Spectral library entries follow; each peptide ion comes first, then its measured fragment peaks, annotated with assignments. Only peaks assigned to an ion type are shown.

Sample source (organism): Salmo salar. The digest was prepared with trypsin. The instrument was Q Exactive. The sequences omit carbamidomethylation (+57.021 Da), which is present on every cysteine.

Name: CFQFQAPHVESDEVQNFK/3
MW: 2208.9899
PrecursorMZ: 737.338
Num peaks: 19
207.1239 72 PH-CO internal
235.1186 244 PH internal
280.1111 999 a2
294.1809 140 y2
308.1060 203 b2
391.1967 61 y3-NH3
408.2238 132 y3
436.1646 213 b3
519.2562 85 y4-NH3
536.2825 80 y4
635.3533 66 y5
666.3135 174 y11++
714.8406 217 y12++
764.4007 77 y6
966.4538 120 y8
1095.4941 230 y9
1194.5635 181 y10
1331.6263 64 y11
1428.6768 164 y12
Confidence: 0.99

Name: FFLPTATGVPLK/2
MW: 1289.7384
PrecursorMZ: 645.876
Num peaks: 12
267.1489 999 a2
295.1433 765 b2
357.2489 658 y3
428.2106 80 PTATG internal
442.2633 146 y9++
527.2830 205 PTATGV internal
614.3807 93 y6
685.4199 181 y7
786.4725 202 y8
865.5062 83 y9-H2O
883.5287 554 y9
996.6149 40 y10
Confidence: 0.99

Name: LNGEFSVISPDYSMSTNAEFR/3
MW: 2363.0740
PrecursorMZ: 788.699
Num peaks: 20
175.1189 149 y1
185.0918 113 SP internal
213.0868 305 PD internal
300.1198 204 SPD internal
322.1873 319 y2
369.1782 74 y6++
376.1506 85 PDY internal
451.2298 112 y3
463.1821 123 SPDY internal
522.2651 201 y4
636.3070 236 y5
730.3472 91 b7-NH3
737.3596 395 y6
824.3886 999 y7
955.4272 435 y8
1024.4606 75 y9-H2O
1042.4579 502 y9
1205.5309 166 y10
1320.5468 114 y11
1417.5978 84 y12
Confidence: 0.99

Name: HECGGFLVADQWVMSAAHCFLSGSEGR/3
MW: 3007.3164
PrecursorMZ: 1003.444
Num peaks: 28
159.0914 826 imm(W)
201.1232 659 LS internal
217.0821 283 SE internal
232.1397 318 y2
239.1135 375 a2
249.0983 351 b2-H2O
267.1084 873 b2
505.2373 231 y5
575.2542 303 y10++
592.2688 586 y6
688.2487 374 b6
700.8052 251 b12++
705.3491 305 y7
773.3433 216 a7
801.3326 666 b7
852.4177 575 y8
872.4028 232 a8
900.4011 512 b8
971.4419 267 b9
1012.4537 999 y9
1086.4648 283 b10
1149.5161 799 y10
1214.5297 776 b11
1220.5543 633 y11
1291.5826 479 y12
1378.6179 692 y13
1509.6528 956 y14
1608.7118 468 y15
Confidence: 0.99

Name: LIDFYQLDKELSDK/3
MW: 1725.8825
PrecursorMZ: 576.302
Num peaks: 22
199.1804 999 a2
227.1755 135 b2
235.1072 651 DF-CO internal
262.1392 131 y2
263.1028 348 DF internal
292.1288 319 YQ internal
342.2023 49 b3
349.1705 246 y3
426.1671 143 DFY internal
462.2555 217 y4
529.7740 145 y9-NH3++
554.2257 49 DFYQ internal
591.2952 117 y5
619.8138 253 y10++
693.3495 184 y11++
719.3966 193 y6
750.8663 245 y12++
834.4186 282 y7
947.5064 431 y8
1058.5437 193 y9-NH3
1075.5590 161 y9
1238.6272 169 y10
Confidence: 0.99